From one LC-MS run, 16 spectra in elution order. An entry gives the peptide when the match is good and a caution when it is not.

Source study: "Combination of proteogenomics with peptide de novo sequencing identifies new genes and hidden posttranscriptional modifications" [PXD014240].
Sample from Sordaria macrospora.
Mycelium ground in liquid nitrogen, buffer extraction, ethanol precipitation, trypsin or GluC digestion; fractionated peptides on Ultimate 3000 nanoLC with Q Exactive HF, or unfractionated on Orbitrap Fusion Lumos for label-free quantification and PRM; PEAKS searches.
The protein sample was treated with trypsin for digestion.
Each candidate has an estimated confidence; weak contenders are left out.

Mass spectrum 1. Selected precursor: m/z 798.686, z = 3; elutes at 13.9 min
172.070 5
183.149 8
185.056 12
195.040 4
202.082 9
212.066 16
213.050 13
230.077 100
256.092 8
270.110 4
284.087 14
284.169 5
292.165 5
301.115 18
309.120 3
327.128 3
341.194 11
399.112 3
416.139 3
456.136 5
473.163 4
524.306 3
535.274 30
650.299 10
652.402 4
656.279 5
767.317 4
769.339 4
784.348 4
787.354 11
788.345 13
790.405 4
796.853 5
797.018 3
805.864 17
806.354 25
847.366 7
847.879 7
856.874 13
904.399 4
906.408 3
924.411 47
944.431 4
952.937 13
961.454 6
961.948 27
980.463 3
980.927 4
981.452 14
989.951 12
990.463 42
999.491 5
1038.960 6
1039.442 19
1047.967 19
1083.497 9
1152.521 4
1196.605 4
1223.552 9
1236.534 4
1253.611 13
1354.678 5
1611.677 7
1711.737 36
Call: DNAN(deam)GPLTGNTDALDHHDGHGHK (confident, 98%)
Fragment assignments: y(2) at 284.169, y(3) at 341.194, y(5) at 535.274, y(6) at 650.299, y(7) at 787.354, y(8) at 924.411, y(9) at 1039.442, y(10) at 1152.521, y(11) at 1223.552, y(15) 2+ at 805.864, y(16) at 1711.737, y(18) 2+ at 961.454, y(19) 2+ at 989.951, b(2) at 230.077, b(3) at 301.115, b(4) at 416.139, b(5) at 473.163, b(8) at 784.348, y(7)-H2O at 769.339, y(8)-H2O at 906.408, y(15)-H2O 2+ at 796.853, y(16)-H2O 2+ at 847.366, y(16)-NH3 2+ at 847.879, y(17)-NH3 2+ at 904.399, y(18)-NH3 2+ at 952.937, y(19)-NH3 2+ at 981.452, y(20)-NH3 2+ at 1038.960, b(2)-H2O at 212.066, b(2)-NH3 at 213.050, b(3)-NH3 at 284.087, b(4)-NH3 at 399.112, b(5)-NH3 at 456.136, b(8)-NH3 at 767.317, a(2) at 202.082, int. GN at 172.070, int. N(deam)GP at 270.110

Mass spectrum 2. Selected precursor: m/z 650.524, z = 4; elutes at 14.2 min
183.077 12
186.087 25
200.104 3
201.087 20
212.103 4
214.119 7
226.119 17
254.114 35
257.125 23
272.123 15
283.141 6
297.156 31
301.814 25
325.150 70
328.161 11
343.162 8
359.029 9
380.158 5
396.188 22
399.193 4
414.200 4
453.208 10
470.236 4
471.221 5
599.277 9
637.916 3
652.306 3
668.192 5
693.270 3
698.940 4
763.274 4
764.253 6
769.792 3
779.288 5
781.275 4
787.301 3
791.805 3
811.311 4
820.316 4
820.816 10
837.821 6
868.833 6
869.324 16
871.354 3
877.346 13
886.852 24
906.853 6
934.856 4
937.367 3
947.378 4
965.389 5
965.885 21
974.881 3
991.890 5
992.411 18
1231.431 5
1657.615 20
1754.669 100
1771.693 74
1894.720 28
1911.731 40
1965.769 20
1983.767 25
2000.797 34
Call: EAAAAGQAGTPTTSHSHQDINGGPDGN + a calcium ion in place of two protons (+37.947 Da) (site open) (fairly confident, 90%)
Fragment assignments: y(7) at 668.192, y(8) at 781.275, y(13) 2+ at 693.270, y(15) 2+ at 787.301, y(16) 2+ at 837.821, y(17) at 1771.693, y(19) 2+ at 965.389, y(20) at 2000.797, b(2) at 201.087, b(3) at 272.123, b(4) at 343.162, b(5) at 414.200, b(6) at 471.221, b(7) at 599.277, y(8)-H2O at 763.274, y(8)-NH3 at 764.253, y(12)-NH3 at 1231.431, y(16)-NH3 at 1657.615, y(17)-NH3 at 1754.669, y(17)-H2O 2+ at 877.346, y(19)-H2O at 1911.731, y(20)-NH3 at 1983.767, y(20)-H2O 2+ at 991.890, b(2)-H2O at 183.077, b(3)-H2O at 254.114, b(4)-H2O at 325.150, b(5)-H2O at 396.188, b(6)-H2O at 453.208, b(8)-H2O at 652.306, int. GQ at 186.087, int. QA at 200.104, int. GGP at 212.103, int. AAA at 214.119, int. AGQ at 257.125, int. AAGQ at 328.161

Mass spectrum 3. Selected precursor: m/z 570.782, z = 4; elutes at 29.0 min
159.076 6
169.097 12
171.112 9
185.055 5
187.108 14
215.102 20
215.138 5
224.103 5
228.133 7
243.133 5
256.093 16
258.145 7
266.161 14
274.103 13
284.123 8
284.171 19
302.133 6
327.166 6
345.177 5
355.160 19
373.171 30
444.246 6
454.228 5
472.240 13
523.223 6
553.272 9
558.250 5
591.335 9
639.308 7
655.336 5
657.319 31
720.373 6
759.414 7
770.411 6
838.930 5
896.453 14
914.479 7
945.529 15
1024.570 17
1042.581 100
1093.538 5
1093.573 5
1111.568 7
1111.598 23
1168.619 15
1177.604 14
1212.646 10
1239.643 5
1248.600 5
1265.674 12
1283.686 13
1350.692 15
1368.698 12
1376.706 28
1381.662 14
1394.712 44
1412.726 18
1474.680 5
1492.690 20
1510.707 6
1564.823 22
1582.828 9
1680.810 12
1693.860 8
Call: VDSAVQGLEATS(ph)PPKEGHIHK (fairly confident, 95%)
Fragment assignments: y(2) at 284.171, y(5) at 591.335, y(6) at 720.373, y(8) at 945.529, y(9) at 1042.581, y(12) at 1381.662, y(13) at 1510.707, y(15) at 1680.810, b(2) at 215.102, b(3) at 302.133, b(4) at 373.171, b(5) at 472.240, b(7) at 657.319, b(8) at 770.411, y(2)-H2O at 266.161, y(9)-H2O at 1024.570, y(10)-H3PO4 at 1111.598, y(11)-H3PO4 at 1212.646, y(12)-H3PO4 at 1283.686, y(13)-H3PO4 at 1412.726, y(13)-H2O at 1492.690, y(15)-H3PO4 at 1582.828, b(3)-H2O at 284.123, b(4)-H2O at 355.160, b(5)-H2O at 454.228, b(7)-H2O at 639.308, a(2) at 187.108, a(4) at 345.177, a(5) at 444.246, int. SA at 159.076, int. AV at 171.112, int. LE-CO at 215.138, int. VQ at 228.133, int. LE at 243.133, int. DSA-H2O at 256.093, int. KE at 258.145, int. DSA at 274.103

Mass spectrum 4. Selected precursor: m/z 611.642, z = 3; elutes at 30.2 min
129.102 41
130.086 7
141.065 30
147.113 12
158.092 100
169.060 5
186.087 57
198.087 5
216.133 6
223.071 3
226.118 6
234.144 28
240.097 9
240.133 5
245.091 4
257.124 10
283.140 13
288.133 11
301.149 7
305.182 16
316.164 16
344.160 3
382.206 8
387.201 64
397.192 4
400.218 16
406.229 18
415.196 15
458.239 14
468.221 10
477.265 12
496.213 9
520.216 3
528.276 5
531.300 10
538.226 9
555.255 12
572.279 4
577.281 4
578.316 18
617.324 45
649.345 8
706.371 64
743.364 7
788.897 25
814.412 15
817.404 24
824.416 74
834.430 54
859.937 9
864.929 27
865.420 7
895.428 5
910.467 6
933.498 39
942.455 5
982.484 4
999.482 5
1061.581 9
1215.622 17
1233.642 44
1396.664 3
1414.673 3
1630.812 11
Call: NAAN(-nh3)FVGDKVQGATATASK (leaning, 70%); something else (doubtful, 30%)
Fragment assignments: y(1) at 147.113, y(2) at 234.144, y(3) at 305.182, y(4) at 406.229, y(5) at 477.265, y(6) at 578.316, y(7) at 649.345, y(8) at 706.371, y(9) at 834.430, y(10) at 933.498, y(11) 2+ at 531.300, y(13) at 1233.642, y(13) 2+ at 617.324, y(16) 2+ at 788.897, y(17) 2+ at 824.416, y(18) 2+ at 859.937, b(2) at 186.087, b(3) at 257.124, b(10) at 999.482, y(1)-H2O at 129.102, y(1)-NH3 at 130.086, y(2)-H2O at 216.133, y(9)-NH3 at 817.404, y(13)-H2O at 1215.622, y(17)-NH3 at 1630.812, b(2)-NH3 at 169.060, b(3)-NH3 at 240.097, a(2) at 158.092, int. N(-nh3)F at 245.091, int. GDK at 301.149, int. N(-nh3)FV at 344.160, int. VGDK at 400.218, int. AN(-nh3)FV at 415.196

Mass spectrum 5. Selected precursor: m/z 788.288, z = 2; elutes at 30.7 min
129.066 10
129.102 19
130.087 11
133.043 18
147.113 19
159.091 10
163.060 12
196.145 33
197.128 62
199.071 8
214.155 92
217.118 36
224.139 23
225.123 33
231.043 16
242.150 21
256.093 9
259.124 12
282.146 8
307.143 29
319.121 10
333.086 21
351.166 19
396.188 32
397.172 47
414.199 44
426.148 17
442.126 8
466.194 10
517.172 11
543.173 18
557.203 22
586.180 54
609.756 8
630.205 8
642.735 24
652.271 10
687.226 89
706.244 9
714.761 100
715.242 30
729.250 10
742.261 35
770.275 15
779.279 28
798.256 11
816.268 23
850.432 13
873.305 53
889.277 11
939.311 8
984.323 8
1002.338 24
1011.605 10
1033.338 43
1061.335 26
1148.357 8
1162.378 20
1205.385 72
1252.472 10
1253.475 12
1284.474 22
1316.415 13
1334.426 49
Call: QLGDC(cam)WTC(gsh)C(cam)K (fairly confident, 90%)
Fragment assignments: y(1) at 147.113, y(2) at 307.143, y(4) at 816.268, y(5) at 1002.338, y(6) at 1162.378, y(8) at 1334.426, b(2) at 242.150, b(4) at 414.199, y(1)-H2O at 129.102, y(1)-NH3 at 130.087, y(4)-H2O at 798.256, y(7)-H2O 2+ at 630.205, y(8)-H2O at 1316.415, b(2)-H2O at 224.139, b(2)-NH3 at 225.123, b(3)-NH3 at 282.146, b(4)-H2O at 396.188, b(4)-NH3 at 397.172, b(5)-NH3 at 557.203, a(2) at 214.155, parent-H2O 2+ at 779.279, int. GDC(cam) at 333.086, Imm-C(cam) at 133.043, Imm-W at 159.091

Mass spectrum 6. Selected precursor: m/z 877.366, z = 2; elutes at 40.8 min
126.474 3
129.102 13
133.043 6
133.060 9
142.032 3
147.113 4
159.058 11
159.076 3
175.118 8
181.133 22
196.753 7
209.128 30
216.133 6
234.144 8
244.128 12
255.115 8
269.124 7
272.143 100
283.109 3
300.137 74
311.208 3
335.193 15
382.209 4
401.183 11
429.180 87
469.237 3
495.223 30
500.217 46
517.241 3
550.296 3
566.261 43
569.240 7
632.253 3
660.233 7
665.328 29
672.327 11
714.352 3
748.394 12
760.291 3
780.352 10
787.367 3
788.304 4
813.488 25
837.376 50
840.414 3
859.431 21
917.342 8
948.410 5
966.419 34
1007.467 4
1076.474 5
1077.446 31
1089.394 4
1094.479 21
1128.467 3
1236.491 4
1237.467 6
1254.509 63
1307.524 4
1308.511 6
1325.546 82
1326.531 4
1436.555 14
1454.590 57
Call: (+26)-C(cam)LEAC(cam)QEGDVAC(cam)TSK (fairly confident, 85%); something else (doubtful, 15%)
Fragment assignments: y(1) at 147.113, y(2) at 234.144, y(3) at 335.193, y(4) at 495.223, y(5) at 566.261, y(6) at 665.328, y(7) at 780.352, y(8) at 837.376, y(9) at 966.419, y(10) at 1094.479, y(11) at 1254.509, y(12) at 1325.546, y(13) at 1454.590, b(2) at 300.137, b(3) at 429.180, b(4) at 500.217, b(6) at 788.304, b(7) at 917.342, b(9) at 1089.394, y(1)-H2O at 129.102, y(2)-H2O at 216.133, y(9)-H2O at 948.410, y(10)-H2O at 1076.474, y(10)-NH3 at 1077.446, y(11)-H2O at 1236.491, y(12)-H2O at 1307.524, y(12)-NH3 at 1308.511, a(1) at 159.058, a(2) at 272.143, a(3) at 401.183, Imm-C(cam) at 133.043

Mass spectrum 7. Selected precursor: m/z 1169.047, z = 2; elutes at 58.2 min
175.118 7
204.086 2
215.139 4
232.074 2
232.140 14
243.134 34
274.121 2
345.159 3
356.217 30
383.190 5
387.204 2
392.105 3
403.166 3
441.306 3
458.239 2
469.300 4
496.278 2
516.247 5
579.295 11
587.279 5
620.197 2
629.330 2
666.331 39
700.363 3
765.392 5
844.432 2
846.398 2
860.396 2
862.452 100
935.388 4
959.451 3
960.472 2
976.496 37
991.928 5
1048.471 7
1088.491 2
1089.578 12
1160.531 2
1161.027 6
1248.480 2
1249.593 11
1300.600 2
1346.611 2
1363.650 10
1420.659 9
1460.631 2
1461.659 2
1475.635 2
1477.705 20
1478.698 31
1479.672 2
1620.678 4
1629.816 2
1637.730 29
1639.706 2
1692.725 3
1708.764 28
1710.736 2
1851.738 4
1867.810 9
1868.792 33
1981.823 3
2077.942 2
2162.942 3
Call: IELLC(cam)AC(cam)GGNC(cam)LNPVSD(-h2o)HIGR (fairly confident, 85%); something else (doubtful, 15%)
Fragment assignments: y(1) at 175.118, y(2) at 232.140, y(5) at 579.295, y(6) at 666.331, y(7) at 765.392, y(8) at 862.452, y(9) at 976.496, y(10) at 1089.578, y(11) at 1249.593, y(12) at 1363.650, y(13) at 1420.659, y(14) at 1477.705, y(15) at 1637.730, y(16) at 1708.764, y(17) at 1868.792, b(2) at 243.134, b(3) at 356.217, b(4) at 469.300, b(5) at 629.330, b(6) at 700.363, b(7) at 860.396, b(10) at 1088.491, b(13) at 1475.635, b(20) at 2162.942, y(8)-H2O at 844.432, y(9)-NH3 at 959.451, y(12)-NH3 at 1346.611, y(15)-NH3 at 1620.678, y(17)-NH3 at 1851.738, y(19)-NH3 at 2077.942, a(2) at 215.139, a(4) at 441.306, parent-NH3 2+ at 1160.531, int. C(cam)A at 232.074, int. LC(cam) at 274.121, int. LC(cam)A at 345.159, int. LLC(cam) at 387.204, int. C(cam)AC(cam) at 392.105, int. LLC(cam)A at 458.239, int. ELLC(cam) at 516.247, y(14) M+1 at 1478.698

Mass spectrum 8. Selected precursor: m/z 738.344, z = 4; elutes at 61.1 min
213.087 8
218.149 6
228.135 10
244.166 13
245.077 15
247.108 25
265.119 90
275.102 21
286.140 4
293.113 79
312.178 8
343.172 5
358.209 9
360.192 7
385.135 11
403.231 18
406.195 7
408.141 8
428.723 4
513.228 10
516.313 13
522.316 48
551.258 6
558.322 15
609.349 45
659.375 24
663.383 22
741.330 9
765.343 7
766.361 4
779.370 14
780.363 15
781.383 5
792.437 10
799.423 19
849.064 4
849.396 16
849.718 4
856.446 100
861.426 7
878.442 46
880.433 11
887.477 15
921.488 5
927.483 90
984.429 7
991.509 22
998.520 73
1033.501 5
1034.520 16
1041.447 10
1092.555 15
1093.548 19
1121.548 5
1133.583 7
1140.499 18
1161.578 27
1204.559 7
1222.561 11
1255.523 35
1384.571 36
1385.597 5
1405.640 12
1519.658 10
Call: EYIPDGDKLDNEGVDEYAAGW(kyn)SPLHR (tentative, 40%); something else (tentative, 60%)
Fragment assignments: y(2) at 312.178, y(4) at 522.316, y(5) at 609.349, y(6) at 799.423, y(7) at 856.446, y(7) 2+ at 428.723, y(8) at 927.483, y(9) at 998.520, y(10) at 1161.578, y(12) at 1405.640, y(14) 2+ at 781.383, y(23) 3+ at 849.064, b(2) at 293.113, b(3) at 406.195, b(2)-H2O at 275.102, a(2) at 265.119, int. PD at 213.087, int. DE at 245.077, int. EGV at 286.140, int. PDGD at 385.135, int. DEY at 408.141, int. PDGDK at 513.228

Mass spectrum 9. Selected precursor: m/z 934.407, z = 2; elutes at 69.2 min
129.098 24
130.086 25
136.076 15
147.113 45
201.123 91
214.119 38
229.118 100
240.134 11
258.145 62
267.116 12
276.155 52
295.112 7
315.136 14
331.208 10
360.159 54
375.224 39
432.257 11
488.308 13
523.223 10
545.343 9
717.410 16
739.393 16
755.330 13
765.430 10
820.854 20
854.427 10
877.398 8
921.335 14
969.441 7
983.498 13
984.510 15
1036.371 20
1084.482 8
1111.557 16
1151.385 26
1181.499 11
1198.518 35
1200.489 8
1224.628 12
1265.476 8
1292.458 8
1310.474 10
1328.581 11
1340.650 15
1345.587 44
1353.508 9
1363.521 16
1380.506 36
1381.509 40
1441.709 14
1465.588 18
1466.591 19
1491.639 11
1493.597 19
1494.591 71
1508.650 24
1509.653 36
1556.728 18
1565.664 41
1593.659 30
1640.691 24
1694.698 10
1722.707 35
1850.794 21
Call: DIMYFNDDDGTALVEK with a sodium ion in place of a proton (+21.982 Da) (unlocalised) (fairly confident, 90%)
Fragment assignments: y(1) at 147.113, y(2) at 276.155, y(3) at 375.224, y(4) at 488.308, y(7) at 717.410, y(10) at 1084.482, y(11) at 1198.518, y(12) at 1345.587, y(13) at 1508.650, b(2) at 229.118, b(3) at 360.159, b(4) at 523.223, b(7) at 921.335, b(8) at 1036.371, b(9) at 1151.385, b(12) at 1380.506, b(13) at 1493.597, y(1)-NH3 at 130.086, y(2)-H2O at 258.145, y(11)-NH3 at 1181.499, y(13)-NH3 at 1491.639, a(2) at 201.123, a(13) at 1465.588, int. MY-CO at 267.116, int. MY at 295.112, Imm-Y at 136.076, b(12) M+1 at 1381.509, a(13) M+1 at 1466.591, y(13) M+1 at 1509.653

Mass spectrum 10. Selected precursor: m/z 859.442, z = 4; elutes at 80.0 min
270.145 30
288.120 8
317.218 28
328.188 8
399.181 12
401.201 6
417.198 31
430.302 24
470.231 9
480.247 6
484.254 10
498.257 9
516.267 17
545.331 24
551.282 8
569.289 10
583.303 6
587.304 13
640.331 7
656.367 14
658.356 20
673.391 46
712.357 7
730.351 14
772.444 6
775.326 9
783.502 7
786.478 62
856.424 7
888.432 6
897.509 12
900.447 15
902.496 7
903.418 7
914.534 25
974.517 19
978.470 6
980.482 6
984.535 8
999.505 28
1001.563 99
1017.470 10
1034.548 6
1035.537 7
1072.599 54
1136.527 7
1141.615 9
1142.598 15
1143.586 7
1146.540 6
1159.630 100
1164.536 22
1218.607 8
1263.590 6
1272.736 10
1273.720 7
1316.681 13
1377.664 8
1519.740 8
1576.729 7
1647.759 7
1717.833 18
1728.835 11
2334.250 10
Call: STVEVAAQNVFNKPN(deam)GAFTGEISASQLQDLGIK (leaning, 80%); STVEVAAQNVFN(deam)KPNGAFTGEISASQLQDLGIK (doubtful, 15%)
Fragment assignments (top candidate): y(3) at 317.218, y(4) at 430.302, y(5) at 545.331, y(6) at 673.391, y(7) at 786.478, y(8) at 914.534, y(9) at 1001.563, y(10) at 1072.599, y(11) at 1159.630, y(12) at 1272.736, y(23) 2+ at 1218.607, b(4) at 417.198, b(5) at 516.267, b(6) at 587.304, b(9) at 900.447, b(10) at 999.505, b(17) at 1728.835, y(6)-NH3 at 656.367, y(6)-H2O 2+ at 328.188, y(8)-NH3 at 897.509, y(9)-NH3 at 984.535, y(11)-H2O at 1141.615, y(11)-NH3 at 1142.598, y(25)-NH3 2+ at 1316.681, b(3)-H2O at 270.145, b(4)-H2O at 399.181, b(5)-H2O at 498.257, b(6)-H2O at 569.289, b(7)-H2O at 640.331, b(17)-NH3 2+ at 856.424, b(19)-NH3 2+ at 980.482, int. TGE at 288.120, int. TGEI at 401.201

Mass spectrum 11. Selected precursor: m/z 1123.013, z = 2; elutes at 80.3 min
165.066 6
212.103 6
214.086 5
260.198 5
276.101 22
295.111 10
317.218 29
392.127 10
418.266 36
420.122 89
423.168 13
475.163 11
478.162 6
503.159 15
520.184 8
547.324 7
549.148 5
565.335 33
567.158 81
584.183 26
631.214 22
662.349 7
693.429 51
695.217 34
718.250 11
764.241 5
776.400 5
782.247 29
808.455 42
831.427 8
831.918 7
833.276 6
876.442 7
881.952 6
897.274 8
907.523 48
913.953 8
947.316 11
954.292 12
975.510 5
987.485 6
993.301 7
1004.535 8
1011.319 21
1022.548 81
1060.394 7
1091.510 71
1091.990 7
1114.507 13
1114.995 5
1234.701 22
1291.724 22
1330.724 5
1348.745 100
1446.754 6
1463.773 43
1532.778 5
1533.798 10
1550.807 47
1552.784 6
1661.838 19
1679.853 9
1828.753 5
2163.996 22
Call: C(pyrocam)EFM(ox)QSDGGLVDVDKFTGLK (leaning, 70%); something else (doubtful, 30%)
Fragment assignments: y(2) at 260.198, y(3) at 317.218, y(4) at 418.266, y(5) at 565.335, y(6) at 693.429, y(7) at 808.455, y(8) at 907.523, y(9) at 1022.548, y(11) at 1234.701, y(12) at 1291.724, y(13) at 1348.745, y(14) at 1463.773, y(15) at 1550.807, b(3) at 420.122, b(4) at 567.158, b(5) at 695.217, b(6) at 782.247, b(7) at 897.274, b(8) at 954.292, b(9) at 1011.319, y(5)-H2O at 547.324, y(9)-H2O at 1004.535, y(13)-H2O at 1330.724, y(14)-NH3 at 1446.754, y(16)-NH3 at 1661.838, y(16)-NH3 2+ at 831.427, b(4)-CH4SO at 503.159, b(4)-H2O at 549.148, b(5)-CH4SO at 631.214, b(6)-CH4SO at 718.250, b(6)-H2O at 764.241, b(7)-CH4SO at 833.276, b(9)-CH4SO at 947.316, b(9)-H2O at 993.301, a(3) at 392.127, int. M(ox)Q at 276.101, int. FM(ox) at 295.111, int. FM(ox)Q at 423.168, int. M(ox)QSD at 478.162

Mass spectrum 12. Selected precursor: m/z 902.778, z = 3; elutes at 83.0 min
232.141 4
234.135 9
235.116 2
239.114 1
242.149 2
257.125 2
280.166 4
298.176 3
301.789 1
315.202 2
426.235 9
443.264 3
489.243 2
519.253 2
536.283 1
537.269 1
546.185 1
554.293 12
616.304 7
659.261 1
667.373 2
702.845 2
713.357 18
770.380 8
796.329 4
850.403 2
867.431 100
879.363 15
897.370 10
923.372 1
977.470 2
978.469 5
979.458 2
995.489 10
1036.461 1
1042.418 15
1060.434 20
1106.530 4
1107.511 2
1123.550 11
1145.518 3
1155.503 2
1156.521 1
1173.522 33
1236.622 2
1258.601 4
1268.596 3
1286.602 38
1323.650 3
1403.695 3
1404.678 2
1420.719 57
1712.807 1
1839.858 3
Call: HPW(diox)DDITYLLPSLQQPGPPGTEGR (fairly confident, 85%); something else (doubtful, 15%)
Fragment assignments: y(2) at 232.141, y(5) at 519.253, y(6) at 616.304, y(7) at 713.357, y(8) at 770.380, y(9) at 867.431, y(10) at 995.489, y(11) at 1123.550, y(12) at 1236.622, y(13) at 1323.650, y(14) at 1420.719, b(2) at 235.116, b(6) at 796.329, b(7) at 897.370, b(8) at 1060.434, b(9) at 1173.522, b(10) at 1286.602, y(9)-NH3 at 850.403, y(10)-H2O at 977.470, y(10)-NH3 at 978.469, y(10)-H2O 2+ at 489.243, y(11)-NH3 at 1106.530, y(14)-NH3 at 1403.695, b(7)-H2O at 879.363, b(8)-H2O at 1042.418, b(9)-H2O at 1155.503, b(10)-H2O at 1268.596, a(9) at 1145.518, a(10) at 1258.601, int. LQ at 242.149, int. QQ at 257.125, int. LPS-H2O at 280.166, int. LPS at 298.176, int. PSLQ at 426.235, int. PW(diox)DD at 546.185, int. PSLQQ at 554.293

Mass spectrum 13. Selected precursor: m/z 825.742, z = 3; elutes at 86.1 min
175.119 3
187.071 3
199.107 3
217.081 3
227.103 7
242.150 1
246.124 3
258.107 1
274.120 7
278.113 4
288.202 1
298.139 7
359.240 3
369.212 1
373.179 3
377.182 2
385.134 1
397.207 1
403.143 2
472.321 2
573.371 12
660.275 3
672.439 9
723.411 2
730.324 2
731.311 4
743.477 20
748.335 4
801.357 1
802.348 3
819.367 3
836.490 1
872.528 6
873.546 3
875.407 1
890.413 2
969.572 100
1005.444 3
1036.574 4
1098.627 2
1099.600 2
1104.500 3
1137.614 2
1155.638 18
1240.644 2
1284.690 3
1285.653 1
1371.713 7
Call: SW(kyn)VWNAAADVSEGEPEAVTLAIR (tentative, 60%); SWVW(kyn)NAAADVSEGEPEAVTLAIR (doubtful, 25%); something else (doubtful, 15%)
Fragment assignments (top candidate): y(1) at 175.119, y(2) at 288.202, y(3) at 359.240, y(4) at 472.321, y(5) at 573.371, y(6) at 672.439, y(7) at 743.477, y(8) at 872.528, y(9) at 969.572, y(10) at 1098.627, y(11) at 1155.638, y(12) at 1284.690, y(13) at 1371.713, b(2) at 278.113, b(3) at 377.182, b(6) at 748.335, b(7) at 819.367, b(8) at 890.413, b(9) at 1005.444, b(10) at 1104.500, y(11)-H2O at 1137.614, b(5)-NH3 at 660.275, b(6)-H2O at 730.324, b(6)-NH3 at 731.311, b(7)-H2O at 801.357, b(7)-NH3 at 802.348, int. AD at 187.071, int. EP-CO at 199.107, int. SE at 217.081, int. EP at 227.103, int. AAD at 258.107, int. PEA at 298.139, int. PEAV at 397.207, int. SEGE at 403.143

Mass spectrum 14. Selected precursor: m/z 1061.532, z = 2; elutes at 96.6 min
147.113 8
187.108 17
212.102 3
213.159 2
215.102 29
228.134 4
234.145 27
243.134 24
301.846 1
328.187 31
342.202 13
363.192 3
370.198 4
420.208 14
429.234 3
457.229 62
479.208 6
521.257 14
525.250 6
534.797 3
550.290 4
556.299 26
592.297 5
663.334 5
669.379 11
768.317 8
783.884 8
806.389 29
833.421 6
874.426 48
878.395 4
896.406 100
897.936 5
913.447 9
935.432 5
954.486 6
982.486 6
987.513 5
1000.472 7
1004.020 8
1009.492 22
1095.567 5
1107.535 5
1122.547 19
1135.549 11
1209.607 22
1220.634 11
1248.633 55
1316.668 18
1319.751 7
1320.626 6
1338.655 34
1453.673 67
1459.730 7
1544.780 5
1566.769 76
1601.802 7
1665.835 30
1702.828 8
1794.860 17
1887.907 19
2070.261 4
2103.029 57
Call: DVLEVLDESLIPNAATGESK, carrying a sodium ion in place of a proton (+21.982 Da) at an undetermined site (fairly confident, 90%)
Fragment assignments: y(1) at 147.113, y(2) at 234.145, y(3) at 363.192, y(4) at 420.208, y(5) at 521.257, y(6) at 592.297, y(7) at 663.334, y(9) at 874.426, y(10) at 987.513, y(13) at 1316.668, y(14) at 1453.673, y(15) at 1566.769, y(15) 2+ at 783.884, y(16) at 1665.835, y(16) 2+ at 833.421, y(17) at 1794.860, y(17) 2+ at 897.936, y(18) 2+ at 954.486, y(19) 2+ at 1004.020, b(2) at 215.102, b(3) at 328.187, b(4) at 457.229, b(5) at 556.299, b(6) at 669.379, b(7) at 806.389, b(8) at 935.432, b(10) at 1135.549, b(11) at 1248.633, b(13) at 1459.730, b(15) at 1601.802, a(2) at 187.108, a(4) at 429.234, a(11) at 1220.634, int. PN at 212.102, int. VL at 213.159, int. LE at 243.134, int. VLE at 342.202, int. EVLD(na) at 479.208

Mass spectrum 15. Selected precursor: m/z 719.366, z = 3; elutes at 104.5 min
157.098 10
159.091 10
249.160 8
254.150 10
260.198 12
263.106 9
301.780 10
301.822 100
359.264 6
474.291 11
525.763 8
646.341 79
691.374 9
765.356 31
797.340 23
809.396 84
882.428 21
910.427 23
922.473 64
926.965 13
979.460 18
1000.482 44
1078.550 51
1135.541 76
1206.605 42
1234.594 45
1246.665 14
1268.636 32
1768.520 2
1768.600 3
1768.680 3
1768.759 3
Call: GVFDELNLPAGVLYGDDVLK + a sodium ion in place of a proton (+21.982 Da) (site open) (fairly confident, 90%)
Fragment assignments: y(2) at 260.198, y(3) at 359.264, y(4) at 474.291, y(6) at 646.341, y(7) at 809.396, y(8) at 922.473, y(12) at 1246.665, y(17) 2+ at 926.965, b(2) at 157.098, b(7) at 797.340, b(8) at 910.427, b(11) at 1135.541, b(12) at 1234.594, a(8) at 882.428, a(12) at 1206.605, parent 2+ at 1078.550

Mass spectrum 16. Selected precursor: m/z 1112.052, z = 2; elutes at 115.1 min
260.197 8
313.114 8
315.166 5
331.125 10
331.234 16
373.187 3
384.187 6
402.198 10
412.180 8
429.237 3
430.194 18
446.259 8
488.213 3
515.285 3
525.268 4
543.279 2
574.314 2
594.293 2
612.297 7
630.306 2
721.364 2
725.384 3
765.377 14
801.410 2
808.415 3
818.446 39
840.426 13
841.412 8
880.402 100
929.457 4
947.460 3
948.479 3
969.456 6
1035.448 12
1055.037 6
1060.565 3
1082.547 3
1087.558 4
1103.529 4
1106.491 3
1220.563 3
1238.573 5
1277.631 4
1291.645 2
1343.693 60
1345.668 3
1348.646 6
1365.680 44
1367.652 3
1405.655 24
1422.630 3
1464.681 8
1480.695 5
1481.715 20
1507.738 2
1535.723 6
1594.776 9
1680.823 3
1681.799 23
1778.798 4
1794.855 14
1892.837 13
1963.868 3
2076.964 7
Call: DGTGVLSIDPWLEPFQDALK and a sodium ion in place of a proton (+21.982 Da), position not fixed by the fragments (fairly confident, 90%)
Fragment assignments: y(2) at 260.197, y(3) at 331.234, y(4) at 446.259, y(5) at 574.314, y(7) at 818.446, y(9) at 1060.565, y(11) at 1343.693, y(12) at 1480.695, y(14) at 1680.823, b(4) at 331.125, b(5) at 430.194, b(6) at 543.279, b(7) at 630.306, b(9) at 880.402, b(13) at 1405.655, b(17) at 1892.837, b(18) at 1963.868, b(19) at 2076.964, y(4)-NH3 at 429.237, y(7)-NH3 at 801.410, y(8)-H2O at 929.457, b(4)-H2O at 313.114, b(5)-H2O at 412.180, b(6)-H2O at 525.268, b(7)-H2O at 612.297, b(8)-H2O at 725.384, a(5) at 402.198, parent-NH3 2+ at 1103.529, int. GTGV at 315.166, int. PFQ at 373.187, int. PFQD at 488.213